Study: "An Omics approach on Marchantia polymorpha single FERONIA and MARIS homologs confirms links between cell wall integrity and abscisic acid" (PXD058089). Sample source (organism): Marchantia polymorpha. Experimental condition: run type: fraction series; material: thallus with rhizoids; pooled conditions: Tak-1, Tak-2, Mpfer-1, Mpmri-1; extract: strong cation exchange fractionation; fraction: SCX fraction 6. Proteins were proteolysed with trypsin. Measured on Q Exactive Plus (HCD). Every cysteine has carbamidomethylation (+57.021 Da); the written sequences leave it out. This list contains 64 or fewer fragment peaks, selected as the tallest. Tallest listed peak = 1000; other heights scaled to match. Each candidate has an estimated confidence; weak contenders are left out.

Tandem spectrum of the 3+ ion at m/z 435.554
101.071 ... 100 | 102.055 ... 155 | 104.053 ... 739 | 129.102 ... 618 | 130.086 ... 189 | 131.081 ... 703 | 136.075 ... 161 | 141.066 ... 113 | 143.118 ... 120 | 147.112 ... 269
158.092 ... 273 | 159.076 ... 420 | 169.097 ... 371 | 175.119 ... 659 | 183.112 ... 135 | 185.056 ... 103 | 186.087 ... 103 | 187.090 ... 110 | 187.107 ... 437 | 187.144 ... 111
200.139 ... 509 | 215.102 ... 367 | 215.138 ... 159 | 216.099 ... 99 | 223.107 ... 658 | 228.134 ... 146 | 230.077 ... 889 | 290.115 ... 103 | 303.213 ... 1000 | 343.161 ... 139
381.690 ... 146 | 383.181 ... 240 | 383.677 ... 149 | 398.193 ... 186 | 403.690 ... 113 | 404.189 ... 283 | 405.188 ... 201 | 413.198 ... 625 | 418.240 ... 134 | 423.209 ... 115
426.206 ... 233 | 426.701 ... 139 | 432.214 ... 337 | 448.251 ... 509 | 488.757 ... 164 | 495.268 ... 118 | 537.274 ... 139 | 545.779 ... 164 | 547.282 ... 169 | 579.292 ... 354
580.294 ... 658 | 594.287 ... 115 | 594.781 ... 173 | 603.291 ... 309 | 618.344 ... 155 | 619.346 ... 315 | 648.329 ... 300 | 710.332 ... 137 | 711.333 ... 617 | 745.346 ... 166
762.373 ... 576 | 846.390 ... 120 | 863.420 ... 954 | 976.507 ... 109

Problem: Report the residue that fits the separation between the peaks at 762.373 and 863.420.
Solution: Subtraction gives 101.047, which matches the residue mass of threonine (T) (101.048).

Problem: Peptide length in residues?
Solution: Number of residues: 11.

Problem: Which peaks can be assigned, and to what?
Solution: 175.119 y1 +R; 303.213 y2 +K; 418.240 y3 +D; 547.282 y4 +E; 648.329 y5 +T; 762.373 y6 +N; 381.690 y6²⁺; 863.420 y7 +T; 432.214 y7²⁺; 976.507 y8 +L; 488.757 y8²⁺; 545.779 y9²⁺ +N; 603.291 y10²⁺ +D; 215.102 b2 +VD; 158.092 y1-NH3; 745.346 y6-NH3; 846.390 y7-NH3; 423.209 y7-H2O²⁺; 594.287 y10-H2O²⁺; 594.781 y10-NH3²⁺; 187.107 a2; 343.161 int. DNL; 102.055 immonium E

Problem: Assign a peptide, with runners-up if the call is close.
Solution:
- VDNLTNTEDKR 99%

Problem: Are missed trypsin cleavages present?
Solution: 1, on the C-terminal side of K10.

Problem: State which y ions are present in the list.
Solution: y1, y2, y3, y4, y5, y6, y7, y8, y9 and y10.